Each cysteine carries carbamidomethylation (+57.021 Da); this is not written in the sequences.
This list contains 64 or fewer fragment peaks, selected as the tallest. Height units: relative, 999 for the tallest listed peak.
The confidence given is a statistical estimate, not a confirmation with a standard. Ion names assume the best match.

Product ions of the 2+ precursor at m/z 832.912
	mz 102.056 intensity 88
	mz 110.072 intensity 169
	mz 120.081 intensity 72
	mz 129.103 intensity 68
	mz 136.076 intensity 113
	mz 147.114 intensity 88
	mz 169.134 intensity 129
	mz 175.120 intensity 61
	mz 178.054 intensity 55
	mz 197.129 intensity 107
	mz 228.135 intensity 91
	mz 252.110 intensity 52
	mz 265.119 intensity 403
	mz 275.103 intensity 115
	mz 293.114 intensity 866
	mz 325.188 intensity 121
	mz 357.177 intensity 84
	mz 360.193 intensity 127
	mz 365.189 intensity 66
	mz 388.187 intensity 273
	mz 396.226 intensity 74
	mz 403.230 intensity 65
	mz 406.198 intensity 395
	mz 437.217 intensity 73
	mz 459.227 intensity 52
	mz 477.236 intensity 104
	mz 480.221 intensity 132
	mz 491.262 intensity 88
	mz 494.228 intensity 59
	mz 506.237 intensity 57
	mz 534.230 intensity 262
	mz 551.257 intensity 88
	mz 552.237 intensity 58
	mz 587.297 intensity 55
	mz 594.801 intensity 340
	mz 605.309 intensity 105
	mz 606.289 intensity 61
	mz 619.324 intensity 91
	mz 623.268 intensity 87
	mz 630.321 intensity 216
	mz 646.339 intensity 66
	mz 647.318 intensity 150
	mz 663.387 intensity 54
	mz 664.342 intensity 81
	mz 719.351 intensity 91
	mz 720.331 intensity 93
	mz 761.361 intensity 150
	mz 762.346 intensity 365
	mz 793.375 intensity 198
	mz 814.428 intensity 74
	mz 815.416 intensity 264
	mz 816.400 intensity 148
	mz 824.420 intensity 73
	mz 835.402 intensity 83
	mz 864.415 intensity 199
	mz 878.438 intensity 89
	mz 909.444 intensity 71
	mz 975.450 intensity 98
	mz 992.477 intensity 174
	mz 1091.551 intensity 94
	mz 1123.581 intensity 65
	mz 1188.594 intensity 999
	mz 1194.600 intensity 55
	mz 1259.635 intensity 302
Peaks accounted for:
147.114	y1
365.189	y3
494.228	y4
623.268	y5
793.375	y7
864.415	y8
992.477	y9
1091.551	y10
1188.594	y11
594.801	y11^2
1259.635	y12
630.321	y12^2
293.114	b2
406.198	b3
477.236	b4
129.103	y1-H2O
975.450	y9-NH3
275.103	b2-H2O
388.187	b3-H2O
459.227	b4-H2O
102.056	a1
265.119	a2
169.134	internal PV-CO
197.129	internal PV
228.135	internal VQ
325.188	internal PVQ
396.226	internal APVQ
136.076	imm Y
Peptide candidates:
1) EYIAPVQAGIEESMK, probability 0.90
PTMs: none; Molecular formula: C73H117N17O25S; Calculated mass: 1663.8127 Da; Intensity explained: 61%; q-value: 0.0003; Precursor neutral mass: 1663.809 Da; Order taken from the database: E1-Y2, G9-I10, S13-M14

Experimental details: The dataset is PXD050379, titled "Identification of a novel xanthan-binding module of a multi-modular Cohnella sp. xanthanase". Organism: Cohnella sp. Recorded for this sample: strain: 56 VKM B-36720; genome: JAZDQE000000000; material: culture supernatant (secretome); extract: in-gel tryptic digest. The peptides come from proteins digested with trypsin. Precursors were fragmented using HCD; instrument: Q Exactive HF.